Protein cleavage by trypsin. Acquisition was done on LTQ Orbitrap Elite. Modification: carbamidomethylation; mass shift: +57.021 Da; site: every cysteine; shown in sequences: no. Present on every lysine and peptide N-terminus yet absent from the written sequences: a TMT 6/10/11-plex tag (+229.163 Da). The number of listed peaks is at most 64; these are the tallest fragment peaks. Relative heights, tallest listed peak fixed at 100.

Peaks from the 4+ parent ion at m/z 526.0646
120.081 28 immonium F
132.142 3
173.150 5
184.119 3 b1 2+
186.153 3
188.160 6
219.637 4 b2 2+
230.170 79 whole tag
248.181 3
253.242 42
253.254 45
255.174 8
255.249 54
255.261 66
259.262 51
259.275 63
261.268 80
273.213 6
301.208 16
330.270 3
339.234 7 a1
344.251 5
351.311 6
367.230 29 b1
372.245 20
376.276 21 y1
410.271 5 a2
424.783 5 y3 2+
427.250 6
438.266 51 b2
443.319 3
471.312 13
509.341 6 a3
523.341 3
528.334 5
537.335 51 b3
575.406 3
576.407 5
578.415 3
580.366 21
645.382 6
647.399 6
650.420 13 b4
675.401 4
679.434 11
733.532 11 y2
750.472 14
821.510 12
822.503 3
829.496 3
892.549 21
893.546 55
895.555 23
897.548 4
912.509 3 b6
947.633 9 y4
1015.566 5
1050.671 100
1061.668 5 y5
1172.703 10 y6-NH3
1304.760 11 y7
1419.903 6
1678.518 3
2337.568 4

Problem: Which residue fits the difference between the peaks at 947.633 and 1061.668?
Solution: The two peaks differ by 114.035; this matches asparagine (N), residue mass 114.043.

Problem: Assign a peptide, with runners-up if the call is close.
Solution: HAVLFDQNVDKK
How sure: very high
Other contenders: nothing close

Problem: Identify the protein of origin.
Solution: 2-oxoglutarate dehydrogenase, mitochondrial (MGAL_10B090584, A0A8B6D0A9), residues 661 to 672.

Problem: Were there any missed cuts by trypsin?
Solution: Missed cleavages: 1; C-terminal to K11.

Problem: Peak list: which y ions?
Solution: y1, y2, y3, y4, y5 and y7.